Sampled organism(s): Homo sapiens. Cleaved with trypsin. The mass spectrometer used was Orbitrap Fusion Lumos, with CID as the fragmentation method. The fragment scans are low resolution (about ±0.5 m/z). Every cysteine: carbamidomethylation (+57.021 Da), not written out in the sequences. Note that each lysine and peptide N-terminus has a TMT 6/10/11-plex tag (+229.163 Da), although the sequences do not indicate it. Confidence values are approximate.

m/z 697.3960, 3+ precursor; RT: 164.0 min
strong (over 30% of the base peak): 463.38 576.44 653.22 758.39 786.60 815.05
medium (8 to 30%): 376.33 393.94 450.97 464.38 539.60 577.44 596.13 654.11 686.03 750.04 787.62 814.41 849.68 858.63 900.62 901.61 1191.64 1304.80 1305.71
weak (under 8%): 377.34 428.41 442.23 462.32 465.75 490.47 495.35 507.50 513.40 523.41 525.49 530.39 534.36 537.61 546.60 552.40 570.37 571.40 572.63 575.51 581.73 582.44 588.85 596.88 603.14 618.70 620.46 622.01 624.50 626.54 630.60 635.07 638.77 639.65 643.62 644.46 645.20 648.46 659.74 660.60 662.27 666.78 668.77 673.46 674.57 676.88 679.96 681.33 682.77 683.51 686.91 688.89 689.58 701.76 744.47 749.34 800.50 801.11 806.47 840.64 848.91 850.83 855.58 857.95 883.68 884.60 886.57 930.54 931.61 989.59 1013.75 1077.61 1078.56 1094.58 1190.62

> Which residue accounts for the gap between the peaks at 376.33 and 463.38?
The interval measures 87.05 and matches serine (S), residue mass 87.03.

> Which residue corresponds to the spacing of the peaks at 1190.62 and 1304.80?
A difference of 114.18 is observed; it matches asparagine (N), residue mass 114.04.

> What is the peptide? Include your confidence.
HFEGTEFLNPLISK [99%]

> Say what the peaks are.
b9++ 653.22; y2+ 463.38; b11++ 758.39; y5+ 786.60; y3+ 576.44; b7++ 539.60; y5++ 393.94; b8++ 596.13; y1+ 376.33; y2+ isotope 464.38; y3+ isotope 577.44; b12++ 814.41; y6++ 450.97; y6+ 900.62; b9+ 1304.80; y1+ isotope 377.34; b8+ 1190.62; y4+ 689.58; b6+ 930.54; b7+ 1077.61; y7+ 1013.75; b7+ isotope 1078.56

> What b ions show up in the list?
b6, b7, b8, b9, b11 and b12.